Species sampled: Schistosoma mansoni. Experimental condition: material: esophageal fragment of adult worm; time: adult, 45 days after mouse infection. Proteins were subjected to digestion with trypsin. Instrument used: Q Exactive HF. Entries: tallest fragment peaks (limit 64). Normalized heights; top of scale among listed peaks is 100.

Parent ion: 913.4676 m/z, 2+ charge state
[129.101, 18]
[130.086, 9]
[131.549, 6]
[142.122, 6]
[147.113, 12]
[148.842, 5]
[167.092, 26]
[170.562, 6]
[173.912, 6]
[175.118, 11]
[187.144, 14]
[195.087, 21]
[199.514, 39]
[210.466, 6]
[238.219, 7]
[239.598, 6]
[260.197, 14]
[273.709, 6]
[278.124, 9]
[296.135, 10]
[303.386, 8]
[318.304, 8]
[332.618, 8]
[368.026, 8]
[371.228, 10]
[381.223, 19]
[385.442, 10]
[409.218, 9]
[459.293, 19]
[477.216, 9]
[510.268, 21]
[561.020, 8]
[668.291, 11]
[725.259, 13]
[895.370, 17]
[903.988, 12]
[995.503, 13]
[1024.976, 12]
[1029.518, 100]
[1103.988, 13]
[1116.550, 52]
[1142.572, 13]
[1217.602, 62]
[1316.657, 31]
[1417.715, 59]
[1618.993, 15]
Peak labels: 129.101 -> y1-H2O | 130.086 -> y1-NH3 | 147.113 -> y1 | 167.092 -> internal GH-CO | 187.144 -> a2 | 195.087 -> internal GH | 260.197 -> y2 | 278.124 -> internal GHT-H2O | 296.135 -> internal GHT | 371.228 -> y3-NH3 | 381.223 -> a4 | 409.218 -> b4 | 459.293 -> y4 | 510.268 -> b5 | 1029.518 -> y9 | 1116.550 -> y10 | 1217.602 -> y11 | 1316.657 -> y12 | 1417.715 -> y13
Candidates, best first:
- TIGHTVTSPENTEAQLK - 0.99
Modified residues: none | Formula: C77H128N22O29 | Calculated mass: 1824.9218 Da | Mass error: -0.6 ppm | Bonds covered: 8 of 16 | Observed mass: 1824.921 Da | Order not shown by the fragments: T1-H4, P9-E13, A14-Q15